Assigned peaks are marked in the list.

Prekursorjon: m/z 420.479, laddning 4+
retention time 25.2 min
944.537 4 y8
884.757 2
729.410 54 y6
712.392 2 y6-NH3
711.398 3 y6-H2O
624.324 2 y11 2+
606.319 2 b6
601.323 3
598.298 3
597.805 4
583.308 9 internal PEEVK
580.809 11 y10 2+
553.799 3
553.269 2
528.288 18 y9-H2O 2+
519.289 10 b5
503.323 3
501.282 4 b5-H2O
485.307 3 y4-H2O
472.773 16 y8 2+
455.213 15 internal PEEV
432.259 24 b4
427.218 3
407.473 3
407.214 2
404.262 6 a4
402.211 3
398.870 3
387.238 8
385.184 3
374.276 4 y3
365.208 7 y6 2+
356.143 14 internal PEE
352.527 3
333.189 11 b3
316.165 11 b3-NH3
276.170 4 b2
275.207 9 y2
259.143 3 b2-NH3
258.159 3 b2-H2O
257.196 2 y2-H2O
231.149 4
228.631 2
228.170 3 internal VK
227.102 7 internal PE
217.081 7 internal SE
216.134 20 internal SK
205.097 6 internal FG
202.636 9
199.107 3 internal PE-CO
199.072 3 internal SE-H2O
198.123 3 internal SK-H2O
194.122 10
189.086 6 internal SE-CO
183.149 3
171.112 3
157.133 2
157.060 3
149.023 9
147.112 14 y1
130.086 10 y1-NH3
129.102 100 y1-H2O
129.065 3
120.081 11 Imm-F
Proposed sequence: KFGVSSESKPEEVKK (0.99)
Modified residues: none; Formula: C74H123N19O25; Bond coverage: 10 of 14; Measured neutral mass: 1677.887 Da; Order not fixed by the main ion series: K1-F2, S8-K9, P10-E12

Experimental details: Taxonomy: Homo sapiens. Fragmentation method: HCD.